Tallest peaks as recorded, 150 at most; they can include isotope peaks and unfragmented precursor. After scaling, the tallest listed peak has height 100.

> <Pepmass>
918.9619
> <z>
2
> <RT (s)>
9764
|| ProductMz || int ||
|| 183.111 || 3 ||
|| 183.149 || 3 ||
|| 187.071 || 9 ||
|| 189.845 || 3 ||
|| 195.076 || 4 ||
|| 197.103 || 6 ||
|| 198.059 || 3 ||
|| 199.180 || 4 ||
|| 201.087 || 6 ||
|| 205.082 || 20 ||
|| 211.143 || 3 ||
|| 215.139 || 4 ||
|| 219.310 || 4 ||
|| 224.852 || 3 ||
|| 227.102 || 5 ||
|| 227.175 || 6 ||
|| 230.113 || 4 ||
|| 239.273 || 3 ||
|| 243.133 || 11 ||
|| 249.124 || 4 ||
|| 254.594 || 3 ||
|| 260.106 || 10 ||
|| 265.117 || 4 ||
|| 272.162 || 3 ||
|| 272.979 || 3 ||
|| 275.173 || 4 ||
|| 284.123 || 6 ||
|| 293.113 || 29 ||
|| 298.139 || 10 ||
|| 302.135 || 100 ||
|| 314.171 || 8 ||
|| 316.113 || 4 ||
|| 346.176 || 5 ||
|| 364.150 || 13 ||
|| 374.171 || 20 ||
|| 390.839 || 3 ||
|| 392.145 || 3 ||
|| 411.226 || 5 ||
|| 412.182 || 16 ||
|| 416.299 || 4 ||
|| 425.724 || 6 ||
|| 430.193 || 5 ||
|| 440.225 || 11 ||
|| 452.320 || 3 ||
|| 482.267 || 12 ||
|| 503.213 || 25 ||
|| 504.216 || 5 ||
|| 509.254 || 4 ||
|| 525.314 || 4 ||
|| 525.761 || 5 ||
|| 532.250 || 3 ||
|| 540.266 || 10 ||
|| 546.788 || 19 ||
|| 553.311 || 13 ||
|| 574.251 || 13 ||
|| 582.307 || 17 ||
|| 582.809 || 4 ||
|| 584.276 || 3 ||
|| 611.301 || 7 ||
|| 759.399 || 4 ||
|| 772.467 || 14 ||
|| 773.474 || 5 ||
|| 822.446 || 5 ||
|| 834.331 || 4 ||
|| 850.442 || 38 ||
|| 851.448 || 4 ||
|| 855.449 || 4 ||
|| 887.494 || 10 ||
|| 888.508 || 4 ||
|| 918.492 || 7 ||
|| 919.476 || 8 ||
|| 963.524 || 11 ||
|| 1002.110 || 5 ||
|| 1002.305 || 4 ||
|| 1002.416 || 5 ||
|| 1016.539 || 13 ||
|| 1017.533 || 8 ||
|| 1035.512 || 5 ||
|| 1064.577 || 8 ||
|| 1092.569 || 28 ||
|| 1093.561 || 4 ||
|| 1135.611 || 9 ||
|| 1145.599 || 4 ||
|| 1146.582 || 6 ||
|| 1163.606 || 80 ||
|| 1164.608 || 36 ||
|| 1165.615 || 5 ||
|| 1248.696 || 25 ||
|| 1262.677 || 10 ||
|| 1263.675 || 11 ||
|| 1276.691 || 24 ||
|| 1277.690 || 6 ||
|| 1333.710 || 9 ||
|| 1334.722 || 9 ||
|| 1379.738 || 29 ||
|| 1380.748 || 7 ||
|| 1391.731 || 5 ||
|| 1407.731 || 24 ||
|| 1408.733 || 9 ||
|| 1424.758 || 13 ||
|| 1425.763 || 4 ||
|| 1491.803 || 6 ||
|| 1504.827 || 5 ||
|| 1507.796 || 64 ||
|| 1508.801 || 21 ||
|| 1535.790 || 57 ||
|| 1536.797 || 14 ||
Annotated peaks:
- 205.082: y2+ +GE
- 302.135: y3+ +P
- 430.193: y4+ +Q
- 440.225: b4+
- 553.311: b5+ +I
- 850.442: b8+ +PAE
- 425.724: b8++
- 963.524: b9+ +L
- 482.267: b9++
- 1092.569: b10+ +E
- 546.788: b10++
- 1163.606: b11+ +A
- 582.307: b11++
- 1276.691: b12+ +L
- 1407.731: b13+ +M
- 1535.790: b14+ +Q
- 187.071: y2-H2O+
- 284.123: y3-H2O+
- 412.182: y4-H2O+
- 197.103: b2-NH3+
- 1145.599: b11-H2O+
- 1146.582: b11-NH3+
- 759.399: b14-H2O++
- 525.314: a5+
- 822.446: a8+
- 1064.577: a10+
- 1135.611: a11+
- 1248.696: a12+
- 1379.738: a13+
- 1507.796: a14+
- 183.149: int IP-CO
- 201.087: int AE
- 211.143: int IP
- 215.139: int EI-CO
- 227.102: int PE
- 243.133: int EI
- 260.106: int MQ
- 298.139: int PAE
- 314.171: int AEL
- 411.226: int EIPA
- 540.266: int PAELE
- 611.301: int PAELEA
- 582.809: b11++ 13C
- 851.448: b8+ 13C
- 1164.608: b11+ 13C
- 1165.615: b11+ 13C2
- 1277.690: b12+ 13C
- 1380.748: a13+ 13C
- 1408.733: b13+ 13C
- 1508.801: a14+ 13C
- 1536.797: b14+ 13C
What it could be:
#1 GRPEIPAELEALMQPGE (99%)
Intensity explained: 70%
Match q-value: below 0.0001
Species: Chlorobaculum tepidum
Measured neutral mass: 1835.909 Da
Order not fixed by the main ion series: G1-E4, P6-E8, G16-E17

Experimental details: Source organism: Chlorobaculum tepidum TLS. Conditions of this sample: material: whole cell lysate; time: 20 hours post incubation. Protein digestion was performed with trypsin. Frag. method: HCD.